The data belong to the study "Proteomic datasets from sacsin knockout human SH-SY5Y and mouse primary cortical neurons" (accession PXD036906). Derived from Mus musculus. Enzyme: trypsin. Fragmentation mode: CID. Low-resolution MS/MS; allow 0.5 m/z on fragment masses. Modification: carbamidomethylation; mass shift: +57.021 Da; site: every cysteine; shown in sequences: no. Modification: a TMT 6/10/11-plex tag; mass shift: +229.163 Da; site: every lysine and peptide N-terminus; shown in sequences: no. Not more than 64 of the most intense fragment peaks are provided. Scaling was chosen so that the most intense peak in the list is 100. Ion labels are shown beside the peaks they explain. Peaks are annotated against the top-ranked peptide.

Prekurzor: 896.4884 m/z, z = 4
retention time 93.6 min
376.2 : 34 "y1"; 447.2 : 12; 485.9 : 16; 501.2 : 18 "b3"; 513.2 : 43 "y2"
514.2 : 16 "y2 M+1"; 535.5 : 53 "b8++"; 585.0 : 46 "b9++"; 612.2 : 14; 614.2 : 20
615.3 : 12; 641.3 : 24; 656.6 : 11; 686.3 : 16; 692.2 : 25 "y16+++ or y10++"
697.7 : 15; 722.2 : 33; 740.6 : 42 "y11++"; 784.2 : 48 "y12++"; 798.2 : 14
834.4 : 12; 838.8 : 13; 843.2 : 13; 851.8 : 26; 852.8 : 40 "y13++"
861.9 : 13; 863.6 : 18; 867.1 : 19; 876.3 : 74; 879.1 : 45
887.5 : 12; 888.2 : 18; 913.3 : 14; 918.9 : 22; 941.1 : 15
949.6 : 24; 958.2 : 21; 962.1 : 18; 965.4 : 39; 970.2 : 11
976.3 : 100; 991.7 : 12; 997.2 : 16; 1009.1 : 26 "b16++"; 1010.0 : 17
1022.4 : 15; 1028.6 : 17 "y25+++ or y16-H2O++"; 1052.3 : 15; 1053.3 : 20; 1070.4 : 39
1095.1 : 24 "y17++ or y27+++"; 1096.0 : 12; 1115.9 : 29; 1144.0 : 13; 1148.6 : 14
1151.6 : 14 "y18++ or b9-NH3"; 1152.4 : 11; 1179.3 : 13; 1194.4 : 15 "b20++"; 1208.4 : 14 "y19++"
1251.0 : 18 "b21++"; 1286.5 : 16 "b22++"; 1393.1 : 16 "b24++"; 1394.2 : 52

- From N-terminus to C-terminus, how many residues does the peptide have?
  28 residues in total.

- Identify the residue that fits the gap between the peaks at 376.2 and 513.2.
  Delta = 137.0; match: histidine (H) (residue mass 137.1).

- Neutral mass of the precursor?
  3581.924 Da; that is (m/z − 1.00728) times 4.

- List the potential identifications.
  ASIPDEQVVLIDEQLHSPEGLAVDWVHK
Certainty: very high

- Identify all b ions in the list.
  b3, b8, b9, b16, b20, b21, b22 and b24.

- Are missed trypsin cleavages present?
  It has none.

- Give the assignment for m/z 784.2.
  m/z 784.2 is y12++: the last 12 residues (SPEGLAVDWVHK), charge 2+.

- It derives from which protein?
  Low-density lipoprotein receptor-related protein 8 (Lrp8, Q924X6), residues 515 to 542.